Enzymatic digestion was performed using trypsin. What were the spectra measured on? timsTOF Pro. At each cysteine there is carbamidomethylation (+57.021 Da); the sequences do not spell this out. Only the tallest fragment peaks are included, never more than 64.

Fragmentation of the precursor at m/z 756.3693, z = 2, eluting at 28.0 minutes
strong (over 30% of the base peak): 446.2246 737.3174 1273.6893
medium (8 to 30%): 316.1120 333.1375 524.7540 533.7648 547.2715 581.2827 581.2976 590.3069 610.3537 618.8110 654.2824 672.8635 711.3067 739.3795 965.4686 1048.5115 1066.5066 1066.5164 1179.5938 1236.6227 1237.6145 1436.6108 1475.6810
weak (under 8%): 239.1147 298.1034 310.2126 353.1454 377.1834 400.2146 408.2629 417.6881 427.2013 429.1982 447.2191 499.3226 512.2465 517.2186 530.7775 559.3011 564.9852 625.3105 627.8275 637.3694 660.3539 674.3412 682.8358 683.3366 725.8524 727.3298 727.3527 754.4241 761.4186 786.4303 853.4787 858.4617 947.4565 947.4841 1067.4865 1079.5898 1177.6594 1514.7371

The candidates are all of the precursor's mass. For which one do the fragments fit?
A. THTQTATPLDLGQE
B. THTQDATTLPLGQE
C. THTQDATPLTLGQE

Choice C (THTQDATPLTLGQE). b and y ions with a match: 11 for A, 12 for B and 15 for C.

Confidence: 0.99
Fragment assignments:
* 333.1375 = y3
* 446.2246 = y4
* 547.2715 = y5
* 660.3539 = y6
* 858.4617 = y8
* 239.1147 = b2
* 654.2824 = b6
* 965.4686 = b9
* 1066.5164 = b10
* 533.7648 = b10(2+)
* 1179.5938 = b11
* 590.3069 = b11(2+)
* 1236.6227 = b12
* 618.8110 = b12(2+)
* 682.8358 = b13(2+)
* 316.1120 = y3-17
* 429.1982 = y4-17
* 737.3174 = b7-18
* 417.6881 = b8-18(2+)
* 947.4565 = b9-18
* 1048.5115 = b10-18
* 524.7540 = b10-18(2+)
* 581.2976 = b11-18(2+)
* 674.3412 = b13-17(2+)
* 610.3537 = int(PLTLGQ)
* 683.3366 = b13(2+) iso1